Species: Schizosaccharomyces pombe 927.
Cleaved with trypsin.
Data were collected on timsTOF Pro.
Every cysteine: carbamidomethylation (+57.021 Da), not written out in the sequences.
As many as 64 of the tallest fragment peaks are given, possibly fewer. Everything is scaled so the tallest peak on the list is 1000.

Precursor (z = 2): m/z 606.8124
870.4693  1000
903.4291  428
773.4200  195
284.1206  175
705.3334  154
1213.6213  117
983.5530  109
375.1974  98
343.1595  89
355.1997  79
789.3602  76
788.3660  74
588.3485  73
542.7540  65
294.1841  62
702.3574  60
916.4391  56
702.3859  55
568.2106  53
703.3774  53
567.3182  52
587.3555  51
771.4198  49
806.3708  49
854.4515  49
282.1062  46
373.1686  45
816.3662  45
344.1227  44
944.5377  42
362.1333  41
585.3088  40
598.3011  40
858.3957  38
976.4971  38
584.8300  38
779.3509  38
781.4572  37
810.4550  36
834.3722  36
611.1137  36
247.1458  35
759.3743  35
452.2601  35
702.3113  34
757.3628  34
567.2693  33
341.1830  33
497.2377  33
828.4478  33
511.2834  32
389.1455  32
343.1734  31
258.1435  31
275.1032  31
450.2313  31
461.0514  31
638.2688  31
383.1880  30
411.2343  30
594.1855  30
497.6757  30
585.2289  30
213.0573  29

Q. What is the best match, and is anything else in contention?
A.
* NDLPADVLAER, 99%

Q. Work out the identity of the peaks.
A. y5++ (294.1841) | b3 (343.1595) | y6-NH3++ (343.1734) | y3 (375.1974) | internal-PADVLA (567.3182) | y5 (587.3555) | prec-NH3++ (598.3011) | y6 (702.3859) | y7 (773.4200) | y8 (870.4693) | y9 (983.5530)

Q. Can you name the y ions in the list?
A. y3, y5, y6, y7, y8 and y9.

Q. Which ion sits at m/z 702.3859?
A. The ion at m/z 702.3859 is y6, corresponding to the last 6 residues (DVLAER), charge 1+.

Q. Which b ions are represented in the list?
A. b3.